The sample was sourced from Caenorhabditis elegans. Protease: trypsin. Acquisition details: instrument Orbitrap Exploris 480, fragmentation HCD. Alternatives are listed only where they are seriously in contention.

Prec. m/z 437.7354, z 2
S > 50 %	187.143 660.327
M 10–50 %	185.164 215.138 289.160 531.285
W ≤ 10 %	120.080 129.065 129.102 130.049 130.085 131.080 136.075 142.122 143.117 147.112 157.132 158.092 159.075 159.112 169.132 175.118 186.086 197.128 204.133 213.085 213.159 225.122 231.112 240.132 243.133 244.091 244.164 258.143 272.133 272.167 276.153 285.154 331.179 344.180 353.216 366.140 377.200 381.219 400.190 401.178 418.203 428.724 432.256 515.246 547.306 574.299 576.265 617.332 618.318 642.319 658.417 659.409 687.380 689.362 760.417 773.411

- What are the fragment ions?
  y1: 175.118
y2: 289.160
y3: 418.203
y4: 531.285
y5: 660.327
y6: 773.411
b2: 215.138
b3: 344.180
y1-NH3: 158.092
y2-NH3: 272.133
y3-H2O: 400.190
y3-NH3: 401.178
y5-H2O: 642.319
b2-H2O: 197.128
a2: 187.143
p-H2O^2: 428.724
internal LE-H2O: 225.122
internal LE: 243.133
internal EN: 244.091

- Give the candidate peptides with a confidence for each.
  TLEIENR - very strong

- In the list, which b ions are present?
  b2 and b3.

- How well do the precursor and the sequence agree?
  m/z calculated: 437.7351. Resulting error: +0.7 ppm.

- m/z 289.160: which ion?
  The ion y2 gives the peak at m/z 289.160; it corresponds to the last 2 residues (NR), charge 1+.

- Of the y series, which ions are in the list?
  y1, y2, y3, y4, y5 and y6.